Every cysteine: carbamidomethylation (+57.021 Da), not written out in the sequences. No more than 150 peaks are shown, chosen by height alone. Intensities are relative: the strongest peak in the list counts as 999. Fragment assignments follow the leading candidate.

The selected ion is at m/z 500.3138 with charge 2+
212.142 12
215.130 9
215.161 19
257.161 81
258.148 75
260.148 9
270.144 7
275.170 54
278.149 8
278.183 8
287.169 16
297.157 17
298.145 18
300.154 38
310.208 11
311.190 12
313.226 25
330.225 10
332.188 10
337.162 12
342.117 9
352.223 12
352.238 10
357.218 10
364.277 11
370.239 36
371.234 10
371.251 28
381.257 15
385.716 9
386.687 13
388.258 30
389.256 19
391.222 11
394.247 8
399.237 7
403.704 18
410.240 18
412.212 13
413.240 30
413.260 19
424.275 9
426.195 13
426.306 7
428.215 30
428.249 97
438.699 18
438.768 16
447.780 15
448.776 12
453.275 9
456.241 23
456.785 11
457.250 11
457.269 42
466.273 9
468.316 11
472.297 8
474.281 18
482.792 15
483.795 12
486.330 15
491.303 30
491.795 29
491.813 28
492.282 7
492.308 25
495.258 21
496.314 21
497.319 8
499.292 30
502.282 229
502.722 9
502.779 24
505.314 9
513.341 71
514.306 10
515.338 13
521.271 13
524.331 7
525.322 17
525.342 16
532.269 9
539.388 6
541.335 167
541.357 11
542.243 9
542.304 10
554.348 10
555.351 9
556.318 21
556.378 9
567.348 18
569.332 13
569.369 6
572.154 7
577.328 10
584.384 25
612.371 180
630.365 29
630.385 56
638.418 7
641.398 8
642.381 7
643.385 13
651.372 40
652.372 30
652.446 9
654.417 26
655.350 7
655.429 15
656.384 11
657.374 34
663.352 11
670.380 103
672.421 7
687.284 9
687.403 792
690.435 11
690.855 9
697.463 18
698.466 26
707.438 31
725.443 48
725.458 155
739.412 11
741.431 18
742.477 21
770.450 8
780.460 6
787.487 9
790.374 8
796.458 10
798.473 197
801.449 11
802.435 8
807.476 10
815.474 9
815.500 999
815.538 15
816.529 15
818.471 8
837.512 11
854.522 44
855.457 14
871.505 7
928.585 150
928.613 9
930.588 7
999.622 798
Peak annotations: 275.170 y2 +QK, 388.258 y3 +I, 630.385 y5 +EL, 687.403 y6 +G, 815.500 y7 +K, 928.585 y8 +L, 313.226 b3 +ALK, 370.239 b4 +G, 612.371 b6 +EL, 725.458 b7 +I, 257.161 y2-H2O, 258.148 y2-NH3, 371.234 y3-NH3, 670.380 y6-NH3, 798.473 y7-NH3, 352.238 b4-H2O, 707.438 b7-H2O, 697.463 a7, 491.303 parent-H2O 2+, 491.795 parent-NH3 2+, 999.622 parent, 300.154 int GEL, 413.240 int GELI, 428.249 int LKGE
Suggested sequence: ALKGELIQK
Conf.: 0.99
Mods: none | Calculated monoisotopic mass: 998.6124 Da | Error: +0.6 ppm | Cleavages seen: 6 of 8 | Residues the ladder does not order: E5-L6, Q8-K9

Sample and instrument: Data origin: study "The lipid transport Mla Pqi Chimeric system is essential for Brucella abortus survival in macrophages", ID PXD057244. organism=Brucella abortus. The study characterises Mpc, a lipid transport complex with homology to the Mla and Pqi systems, in Brucella abortus, looking at its roles in envelope stress tolerance, macrophage survival and outer membrane vesicle lipid composition. This proteomics dataset is a Strep-tag pull-down of MpcA from a strain carrying chromosomal MpcA-StrepTag, used to identify its interaction partners. Conditions of this sample: material: cell lysate; extract: Strep-tag affinity pull-down of MpcA (MagStrep XT beads). The proteins were cleaved with trypsin. The data come from timsTOF Pro.